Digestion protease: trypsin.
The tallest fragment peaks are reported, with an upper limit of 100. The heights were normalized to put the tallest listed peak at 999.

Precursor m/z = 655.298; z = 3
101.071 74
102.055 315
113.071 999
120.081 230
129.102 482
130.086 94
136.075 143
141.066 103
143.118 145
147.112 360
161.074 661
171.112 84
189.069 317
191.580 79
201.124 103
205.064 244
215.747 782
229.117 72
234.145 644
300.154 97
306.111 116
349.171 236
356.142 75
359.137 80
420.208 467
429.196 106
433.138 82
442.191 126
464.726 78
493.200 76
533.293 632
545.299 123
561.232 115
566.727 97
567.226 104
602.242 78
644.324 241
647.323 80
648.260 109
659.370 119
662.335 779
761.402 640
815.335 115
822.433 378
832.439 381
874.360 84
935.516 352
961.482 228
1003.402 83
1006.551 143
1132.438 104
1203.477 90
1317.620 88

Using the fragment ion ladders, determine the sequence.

Precursor m/z 655.298, charge 3+, neutral mass 1962.872 Da.

For the y series, read from the C-terminus and start from water plus a proton (19.018):
y1 147.112: +128.094 = K
y2 234.145: +87.033 = S
y3 349.171: +115.026 = D
y4 420.208: +71.037 = A
y5 533.293: +113.085 = L/I
y6 662.335: +129.042 = E
y7 761.402: +99.067 = V
y8 832.439: +71.037 = A
y9 961.482: +129.043 = E
Step from the final y ion to the whole peptide (MH+): 1002.40 = a gap, not read here

b series, N-terminal end first, starting from the mass of a proton (1.007):
b2 189.069: +188.062 = tentatively G + M, or S + T, order unknown
b4 433.138: +244.069 = tentatively D + E, or M(+15.99) + P, order unknown
b5 561.232: +128.094 = K
b6 648.260: +87.028 = S
b8 874.360: +226.100 = tentatively E + P, order unknown
b9 1003.402: +129.042 = E
b10 1132.438: +129.036 = E
b11 1203.477: +71.039 = A

Reading, N- to C-terminus: {188.062}{244.069}KS{226.100}EEAVELADSK (unresolved stretches are given as masses). Each L may be isoleucine.

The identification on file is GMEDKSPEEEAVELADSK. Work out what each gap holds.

- GM: calculated 188.062, observed 188.062
- ED: calculated 244.070, observed 244.069
- PE: calculated 226.095, observed 226.100
The peptide's calculated mass is 1962.873 Da.

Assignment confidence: 0.99
Annotated peaks: 102.06 [imm(E)] | 129.10 [y1-H2O] | 130.09 [y1-NH3] | 143.12 [internal AV-CO] | 147.11 [y1] | 161.07 [a2] | 171.11 [internal AV] | 189.07 [b2] | 201.12 [internal VE-CO] | 229.12 [internal VE] | 234.15 [y2] | 300.15 [internal EAV] | 349.17 [y3] | 356.14 [internal PEE] | 420.21 [y4] | 429.20 [internal EEAV] | 433.14 [b4] | 493.20 [b9-H2O(2+)] | 533.29 [y5] | 561.23 [b5] | 566.73 [b10(2+)] | 567.23 [b10(2+) 13C] | 602.24 [b11(2+)] | 644.32 [y6-H2O] | 648.26 [b6] | 662.34 [y6] | 761.40 [y7] | 832.44 [y8] | 874.36 [b8] | 961.48 [y9] | 1003.40 [b9] | 1132.44 [b10] | 1203.48 [b11]